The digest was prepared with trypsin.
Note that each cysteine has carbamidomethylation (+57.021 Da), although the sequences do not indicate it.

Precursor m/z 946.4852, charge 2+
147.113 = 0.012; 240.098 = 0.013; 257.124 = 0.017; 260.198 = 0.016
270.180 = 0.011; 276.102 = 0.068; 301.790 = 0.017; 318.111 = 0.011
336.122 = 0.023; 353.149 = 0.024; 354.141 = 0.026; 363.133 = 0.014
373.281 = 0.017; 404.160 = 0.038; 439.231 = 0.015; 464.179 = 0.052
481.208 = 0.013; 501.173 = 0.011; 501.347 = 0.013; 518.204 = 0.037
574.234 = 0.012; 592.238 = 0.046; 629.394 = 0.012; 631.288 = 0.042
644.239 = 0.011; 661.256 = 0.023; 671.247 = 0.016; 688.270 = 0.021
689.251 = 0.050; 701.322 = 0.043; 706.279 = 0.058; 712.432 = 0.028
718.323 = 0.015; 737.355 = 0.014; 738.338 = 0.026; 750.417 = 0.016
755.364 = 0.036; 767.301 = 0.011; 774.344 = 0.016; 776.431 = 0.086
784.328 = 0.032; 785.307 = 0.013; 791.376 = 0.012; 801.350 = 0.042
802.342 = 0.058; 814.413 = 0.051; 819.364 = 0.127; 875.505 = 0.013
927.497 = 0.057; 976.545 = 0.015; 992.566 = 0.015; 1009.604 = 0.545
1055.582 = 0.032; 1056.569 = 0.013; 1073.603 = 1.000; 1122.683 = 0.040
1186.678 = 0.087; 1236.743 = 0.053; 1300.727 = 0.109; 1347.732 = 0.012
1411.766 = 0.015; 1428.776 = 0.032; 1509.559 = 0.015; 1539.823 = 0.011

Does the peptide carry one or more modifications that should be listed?
Yes. The peptide carries the following: oxidation on M3 and oxidation on M11.

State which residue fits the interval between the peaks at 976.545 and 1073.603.
The gap comes to 97.058. The residue that fits is proline (P), residue mass 97.053.

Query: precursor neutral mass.
1890.956 Da, calculated as (m/z − 1.00728) × 2.

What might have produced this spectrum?
TSM[+15.9949]QQNIPTVM[+15.9949]QQLLK [99%]

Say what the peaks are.
1073.603 = y9 | 1009.604 = y9-CH4SO | 819.364 = b7 | 1300.727 = y11 | 1186.678 = y10 | 776.431 = y6 | 276.102 = int(M[+15.9949]Q) | 706.279 = b6 | 802.342 = b7-NH3 | 464.179 = b4 | 689.251 = b6-NH3 | 592.238 = b5 | 701.322 = int(PTVM[+15.9949]QQ) | 801.350 = b7-H2O | 1122.683 = y10-CH4SO | 404.160 = int(M[+15.9949]QQ) | 518.204 = int(M[+15.9949]QQN) | 755.364 = b7-CH4SO | 1055.582 = y9-H2O | 1428.776 = y12 | 712.432 = y6-CH4SO | 336.122 = b3 | 688.270 = b6-H2O | 373.281 = y3 | 257.124 = int(QQ) | 260.198 = y2 | 1411.766 = y12-NH3 | 976.545 = y8 | 363.133 = int(SM[+15.9949]Q) | 1056.569 = y9-NH3 | 501.347 = y4 | 875.505 = y7 | 147.113 = y1 | 574.234 = b5-H2O | 629.394 = y5 | 1539.823 = y13-NH3 | 318.111 = b3-H2O

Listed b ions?
b3, b4, b5, b6 and b7.

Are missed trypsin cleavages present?
The peptide contains none.